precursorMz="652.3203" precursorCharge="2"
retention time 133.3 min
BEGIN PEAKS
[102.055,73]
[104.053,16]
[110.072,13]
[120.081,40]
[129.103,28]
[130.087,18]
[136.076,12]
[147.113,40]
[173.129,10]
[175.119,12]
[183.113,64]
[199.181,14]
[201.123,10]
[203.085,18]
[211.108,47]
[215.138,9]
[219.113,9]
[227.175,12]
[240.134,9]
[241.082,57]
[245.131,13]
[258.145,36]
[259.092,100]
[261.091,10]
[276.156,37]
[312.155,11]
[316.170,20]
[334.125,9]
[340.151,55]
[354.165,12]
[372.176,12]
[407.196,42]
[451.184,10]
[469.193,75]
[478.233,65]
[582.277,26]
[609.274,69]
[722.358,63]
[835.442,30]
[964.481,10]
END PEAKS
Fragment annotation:
147.11	y1
276.16	y2
407.20	y3
478.23	y4
609.27	y5
722.36	y6
835.44	y7
964.48	y8
211.11	b2
340.15	b3
469.19	b4
582.28	b5
129.10	y1-H2O
130.09	y1-NH3
258.15	y2-H2O
451.18	b4-H2O
183.11	a2
312.16	a3
199.18	int. LL-CO
203.09	int. MA
227.18	int. LL
241.08	int. EE-H2O
245.13	int. LM
259.09	int. EE
261.09	int. ME
316.17	int. LMA
334.13	int. MAM
354.17	int. EEL-H2O
372.18	int. EEL
102.06	immonium E
104.05	immonium M
Proposed peptides:
- (-17.03)-QVEELLMAMEK: 99%
Share of listed intensity explained: 90% | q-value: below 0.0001 | Source protein: ELKS/Rab6-interacting/CAST family member 1 (Erc1, Q99MI1) | Location: 877-887 | Protein's organism: Mus musculus | Measured neutral mass: 1302.626 Da | Order not fixed by the main ion series: Q1-V2

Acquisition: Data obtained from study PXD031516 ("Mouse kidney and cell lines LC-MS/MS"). Origin (species): Mus musculus. The sample: genotype: wild type. Cleaved with trypsin. The peptide ions were fragmented by HCD.